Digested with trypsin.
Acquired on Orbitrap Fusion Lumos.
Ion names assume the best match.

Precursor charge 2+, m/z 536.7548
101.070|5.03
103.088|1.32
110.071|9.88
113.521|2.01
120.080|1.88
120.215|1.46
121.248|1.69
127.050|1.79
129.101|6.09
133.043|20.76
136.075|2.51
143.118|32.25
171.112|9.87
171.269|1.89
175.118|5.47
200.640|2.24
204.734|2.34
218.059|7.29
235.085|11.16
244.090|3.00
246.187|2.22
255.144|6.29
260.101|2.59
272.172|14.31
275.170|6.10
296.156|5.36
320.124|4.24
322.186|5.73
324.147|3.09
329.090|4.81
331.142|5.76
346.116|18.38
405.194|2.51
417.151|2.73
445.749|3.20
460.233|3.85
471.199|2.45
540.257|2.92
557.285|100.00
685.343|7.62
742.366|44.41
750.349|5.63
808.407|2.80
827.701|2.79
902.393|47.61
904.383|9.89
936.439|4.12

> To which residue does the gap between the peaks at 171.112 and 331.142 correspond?
They sit 160.030 apart, and that matches cysteine (C) with carbamidomethylation (residue mass 160.031).

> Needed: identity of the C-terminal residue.
Arginine, symbol R.

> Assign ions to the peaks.
175.118 [y(1) +R], 272.172 [y(2) +P], 460.233 [y(4) +GM], 557.285 [y(5) +P], 685.343 [y(6) +Q], 742.366 [y(7) +G], 902.393 [y(8) +C[+57.0215]], 171.112 [b(2) +AV], 331.142 [b(3) +C[+57.0215]], 255.144 [y(2)-NH3], 540.257 [y(5)-NH3], 143.118 [a(2)], 218.059 [internal C[+57.0215]G], 346.116 [internal C[+57.0215]GQ], 101.070 [Q immonium], 133.043 [C(cam) immonium]

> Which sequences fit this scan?
1. AVC[+57.0215]GQPGMPR (prob. 0.99)